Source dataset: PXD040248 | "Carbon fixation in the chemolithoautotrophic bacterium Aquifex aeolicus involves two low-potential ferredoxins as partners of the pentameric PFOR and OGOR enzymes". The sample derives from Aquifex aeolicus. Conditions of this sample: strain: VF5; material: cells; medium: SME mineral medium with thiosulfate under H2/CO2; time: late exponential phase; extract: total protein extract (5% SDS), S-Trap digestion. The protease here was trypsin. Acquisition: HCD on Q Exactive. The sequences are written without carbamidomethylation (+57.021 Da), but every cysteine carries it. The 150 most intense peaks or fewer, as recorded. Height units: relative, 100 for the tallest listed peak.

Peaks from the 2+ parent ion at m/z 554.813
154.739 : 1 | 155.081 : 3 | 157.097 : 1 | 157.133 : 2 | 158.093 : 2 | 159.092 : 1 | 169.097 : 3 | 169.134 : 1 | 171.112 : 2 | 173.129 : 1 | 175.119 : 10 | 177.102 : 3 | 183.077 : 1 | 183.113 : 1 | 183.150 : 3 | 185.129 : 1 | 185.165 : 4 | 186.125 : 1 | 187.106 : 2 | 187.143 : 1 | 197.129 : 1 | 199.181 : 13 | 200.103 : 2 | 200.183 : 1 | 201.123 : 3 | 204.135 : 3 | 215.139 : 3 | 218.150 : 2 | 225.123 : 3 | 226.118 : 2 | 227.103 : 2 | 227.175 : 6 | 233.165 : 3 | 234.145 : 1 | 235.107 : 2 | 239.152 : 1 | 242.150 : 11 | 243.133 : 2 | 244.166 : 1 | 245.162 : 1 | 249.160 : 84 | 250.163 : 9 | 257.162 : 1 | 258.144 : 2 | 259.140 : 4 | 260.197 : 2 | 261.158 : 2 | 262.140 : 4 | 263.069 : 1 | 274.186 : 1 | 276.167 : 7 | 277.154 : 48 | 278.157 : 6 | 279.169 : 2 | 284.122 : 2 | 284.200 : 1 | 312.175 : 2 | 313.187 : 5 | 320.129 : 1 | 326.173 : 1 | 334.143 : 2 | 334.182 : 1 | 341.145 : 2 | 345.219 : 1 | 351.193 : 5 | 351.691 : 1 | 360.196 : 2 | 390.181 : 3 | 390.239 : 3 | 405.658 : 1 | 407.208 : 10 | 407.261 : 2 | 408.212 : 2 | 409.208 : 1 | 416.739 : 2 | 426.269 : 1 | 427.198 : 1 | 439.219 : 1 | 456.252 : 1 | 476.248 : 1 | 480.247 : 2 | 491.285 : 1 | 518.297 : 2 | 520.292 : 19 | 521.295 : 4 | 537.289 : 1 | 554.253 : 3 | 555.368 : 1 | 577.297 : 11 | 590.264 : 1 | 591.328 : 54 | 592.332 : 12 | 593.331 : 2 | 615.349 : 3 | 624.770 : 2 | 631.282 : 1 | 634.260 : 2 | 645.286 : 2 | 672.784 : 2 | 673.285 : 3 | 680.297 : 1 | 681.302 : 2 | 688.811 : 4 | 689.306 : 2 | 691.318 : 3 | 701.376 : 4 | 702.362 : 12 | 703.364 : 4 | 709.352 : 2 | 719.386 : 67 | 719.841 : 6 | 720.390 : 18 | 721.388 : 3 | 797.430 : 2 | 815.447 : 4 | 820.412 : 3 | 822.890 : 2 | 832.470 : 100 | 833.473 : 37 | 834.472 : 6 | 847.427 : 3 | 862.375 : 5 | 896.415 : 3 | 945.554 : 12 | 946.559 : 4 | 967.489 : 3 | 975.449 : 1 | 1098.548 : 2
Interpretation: YLLQALMTR [secure]
Mods: none
Molecular formula: C50H85N13O13S
Monoisotopic mass: 1107.6111 Da
Matched intensity: 74%
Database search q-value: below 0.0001
Protein: NADH dehydrogenase I chain G (nuoG, O66748)
Protein's organism: Aquifex aeolicus
Order taken from the database: none
What each peak is:
175.119 → y1
276.167 → y2
407.208 → y3
520.292 → y4
591.328 → y5
719.386 → y6
360.196 → y6^2
832.470 → y7
416.739 → y7^2
945.554 → y8
277.154 → b2
390.239 → b3
518.297 → b4
158.093 → y1-17
390.181 → y3-17
701.376 → y6-18
702.362 → y6-17
351.193 → y6-18^2
815.447 → b7-18
249.160 → a2
157.133 → internal AL-28
185.129 → internal AL
200.103 → internal QA
242.150 → internal LQ
313.187 → internal LQA
426.269 → internal LLQA
250.163 → a2 isotope
278.157 → b2 isotope
351.691 → y6-18^2 isotope
408.212 → y3 isotope
521.295 → y4 isotope
592.332 → y5 isotope
593.331 → y5 2nd isotope
703.364 → y6-17 isotope
720.390 → y6 isotope
721.388 → y6 2nd isotope
833.473 → y7 isotope
834.472 → y7 2nd isotope
946.559 → y8 isotope
Further peaks fit a co-eluting peptide: LIGPADMFKDPAFDK (3+), giving b2 227.175, y2 262.140, y3 409.208, y4 480.247, y5 577.297, y8 967.489